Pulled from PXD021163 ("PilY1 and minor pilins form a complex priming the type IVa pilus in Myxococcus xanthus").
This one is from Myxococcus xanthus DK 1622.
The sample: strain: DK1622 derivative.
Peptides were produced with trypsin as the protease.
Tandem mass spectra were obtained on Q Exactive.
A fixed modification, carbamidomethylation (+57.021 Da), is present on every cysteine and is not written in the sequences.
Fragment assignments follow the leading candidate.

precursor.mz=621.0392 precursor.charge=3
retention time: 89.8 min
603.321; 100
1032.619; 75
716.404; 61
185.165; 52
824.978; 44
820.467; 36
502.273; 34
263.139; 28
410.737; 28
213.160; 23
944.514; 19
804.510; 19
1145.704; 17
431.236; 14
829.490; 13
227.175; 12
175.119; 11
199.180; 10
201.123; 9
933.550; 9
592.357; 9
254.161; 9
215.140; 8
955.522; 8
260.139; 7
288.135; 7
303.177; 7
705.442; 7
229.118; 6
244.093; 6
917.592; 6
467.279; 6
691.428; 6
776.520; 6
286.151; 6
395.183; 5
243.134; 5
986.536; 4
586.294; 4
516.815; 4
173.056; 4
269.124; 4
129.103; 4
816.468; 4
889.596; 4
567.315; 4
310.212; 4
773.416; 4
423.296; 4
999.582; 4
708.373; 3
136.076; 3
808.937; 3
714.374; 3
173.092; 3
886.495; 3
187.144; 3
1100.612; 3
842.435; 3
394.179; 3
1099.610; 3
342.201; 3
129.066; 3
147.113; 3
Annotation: 175.119 (y1 +R) | 303.177 (y2 +Q) | 431.236 (y3 +Q) | 502.273 (y4 +A) | 603.321 (y5 +T) | 716.404 (y6 +I) | 829.490 (y7 +I) | 944.514 (y8 +D) | 824.978 (y15(2+)) | 213.160 (b2 +VL) | 310.212 (b3 +P) | 691.428 (b7) | 804.510 (b8 +L) | 917.592 (b9 +L) | 1032.619 (b10 +D) | 516.815 (b10(2+)) | 1145.704 (b11 +I) | 286.151 (y2-NH3) | 586.294 (y5-NH3) | 816.468 (y15-NH3(2+)) | 185.165 (a2) | 889.596 (a9) | 129.066 (int. GA) | 173.092 (int. TA) | 187.144 (int. IT-CO) | 199.180 (int. LL-CO) | 201.123 (int. LD-CO) | 215.140 (int. IT) | 227.175 (int. LL) | 229.118 (int. LD) | 254.161 (int. PR) | 342.201 (int. LLD) | 567.315 (int. PGALLD) | 592.357 (int. PRPGAL)
Match: VLPRPGALLDIITAQQR
Assignment confidence: 99%
Calculated monoisotopic mass: 1860.0945 Da | Intensity explained: 74% | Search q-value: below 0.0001 | From protein: Uracil phosphoribosyltransferase (MXAN_0123, Q1DG17) | Organism: Myxococcus xanthus | Neutral mass: 1860.096 Da | Order not fixed by the main ion series: V1-L2, R4-A7